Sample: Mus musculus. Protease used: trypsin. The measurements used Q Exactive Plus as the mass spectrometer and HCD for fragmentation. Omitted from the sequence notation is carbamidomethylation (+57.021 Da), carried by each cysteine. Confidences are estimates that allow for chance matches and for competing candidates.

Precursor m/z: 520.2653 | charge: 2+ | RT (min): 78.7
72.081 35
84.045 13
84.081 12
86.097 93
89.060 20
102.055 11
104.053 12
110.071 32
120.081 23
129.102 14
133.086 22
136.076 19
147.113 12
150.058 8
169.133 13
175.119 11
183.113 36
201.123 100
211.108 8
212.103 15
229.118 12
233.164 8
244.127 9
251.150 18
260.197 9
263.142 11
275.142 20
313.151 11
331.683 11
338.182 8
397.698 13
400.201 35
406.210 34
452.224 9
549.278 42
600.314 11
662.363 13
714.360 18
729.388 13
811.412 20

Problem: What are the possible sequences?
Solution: EVPNTVHLM
How sure: 99%

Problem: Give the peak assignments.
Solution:
| m/z | ion |
|---|---|
| 150.058 | y1 |
| 263.142 | y2 |
| 400.201 | y3 |
| 600.314 | y5 |
| 714.360 | y6 |
| 811.412 | y7 |
| 406.210 | y7++ |
| 229.118 | b2 |
| 397.698 | y7-NH3++ |
| 211.108 | b2-H2O |
| 102.055 | a1 |
| 201.123 | a2 |
| 212.103 | int PN |
| 251.150 | int HL |
| 313.151 | int PNT |
| 338.182 | int TVH |
| 452.224 | int NTVH |
| 549.278 | int PNTVH |
| 662.363 | int PNTVHL |
| 72.081 | imm V |
| 84.045 | imm E-H2O |
| 86.097 | imm L/I |
| 104.053 | imm M |
| 110.071 | imm H |

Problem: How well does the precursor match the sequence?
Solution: Calc. m/z 520.2657, error -0.7 ppm.

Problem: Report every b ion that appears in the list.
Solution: b2.

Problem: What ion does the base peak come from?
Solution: m/z 201.123 is a2: the first 2 residues (EV), charge 1+, minus CO.

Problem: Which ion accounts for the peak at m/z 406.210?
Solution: m/z 406.210 is due to y7++, that is, the last 7 residues (PNTVHLM), charge 2+.